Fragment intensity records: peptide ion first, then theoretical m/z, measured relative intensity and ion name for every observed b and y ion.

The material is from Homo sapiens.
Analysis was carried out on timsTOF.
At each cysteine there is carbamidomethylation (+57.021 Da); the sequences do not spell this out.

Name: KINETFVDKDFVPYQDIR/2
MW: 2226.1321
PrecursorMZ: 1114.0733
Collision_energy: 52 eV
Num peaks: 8
791.405 74 y6
832.456 32 b7
890.473 71 y7
947.483 95 b8
1190.605 91 b10
1280.663 100 y10
1395.690 48 y11
1436.742 89 b12

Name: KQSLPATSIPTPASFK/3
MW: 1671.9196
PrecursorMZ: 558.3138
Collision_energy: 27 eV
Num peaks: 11
313.187 25 b6++
374.205 37 y7++
381.213 39 y3
457.277 18 b4
549.303 57 y5
625.367 22 b6
690.380 3 b14++
726.414 20 b7
747.404 100 y7
813.446 23 b8
926.531 18 b9

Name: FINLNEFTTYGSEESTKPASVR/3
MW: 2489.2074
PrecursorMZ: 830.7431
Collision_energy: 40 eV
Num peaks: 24
261.160 42 b2
375.203 39 b3
423.246 60 y8++
488.287 42 b4
529.309 43 y5
595.804 12 y11++
602.330 47 b5
624.315 42 y12++
657.404 39 y6
705.847 95 y13++
731.372 27 b6
756.370 39 y14++
758.452 19 y7
806.894 39 y15++
878.441 22 b7
880.429 100 y16++
944.950 36 y17++
974.527 31 y9
1001.971 43 y18++
1058.513 48 y19++
1115.535 31 y20++
1158.555 76 b21++
1190.601 5 y11
1243.599 27 b10